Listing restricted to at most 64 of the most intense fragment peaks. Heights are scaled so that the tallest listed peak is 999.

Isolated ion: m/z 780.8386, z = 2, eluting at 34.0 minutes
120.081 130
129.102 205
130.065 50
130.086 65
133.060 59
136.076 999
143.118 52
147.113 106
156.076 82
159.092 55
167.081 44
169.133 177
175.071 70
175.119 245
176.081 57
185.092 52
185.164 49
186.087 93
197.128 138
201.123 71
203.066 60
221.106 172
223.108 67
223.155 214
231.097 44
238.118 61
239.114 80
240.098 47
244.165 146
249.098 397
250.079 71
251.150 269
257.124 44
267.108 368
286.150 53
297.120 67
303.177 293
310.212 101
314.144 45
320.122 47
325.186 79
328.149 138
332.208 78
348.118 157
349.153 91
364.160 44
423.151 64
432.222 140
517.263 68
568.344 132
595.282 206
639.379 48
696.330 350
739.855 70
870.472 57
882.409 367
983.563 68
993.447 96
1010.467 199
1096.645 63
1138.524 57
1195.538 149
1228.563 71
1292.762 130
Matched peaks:
imm(Y)	136.076
imm(W)	159.092
a2	175.071
y1	175.119
internal-GQ	186.087
b2	203.066
internal-QQ	257.124
y2-17	286.150
y2	303.177
internal-GQQ	314.144
b3-18	348.118
internal-YGQ	349.153
b4	423.151
y3	432.222
y4	595.282
y5	696.330
y6	882.409
y7-17	993.447
y7	1010.467
y8	1138.524
y9	1195.538
Peptide call: DSYGQQWTYEQR
Posterior probability: 99%
PTMs: none | Precursor mass error: -0.9 ppm | Intensity explained: 46% | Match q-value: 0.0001 | Observed mass: 1559.663 Da | Order not shown by the fragments: D1-S2

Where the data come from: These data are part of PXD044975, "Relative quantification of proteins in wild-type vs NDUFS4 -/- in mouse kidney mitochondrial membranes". The sample material stems from Mus musculus. Recorded for this sample: material: kidney mitochondrial membranes; genotype: Ndufs4 knockout (-/-); health: Leigh syndrome model; time: age 4-5 weeks. The peptides come from proteins digested with trypsin. Note that the data were acquired on Q Exactive HF with HCD fragmentation.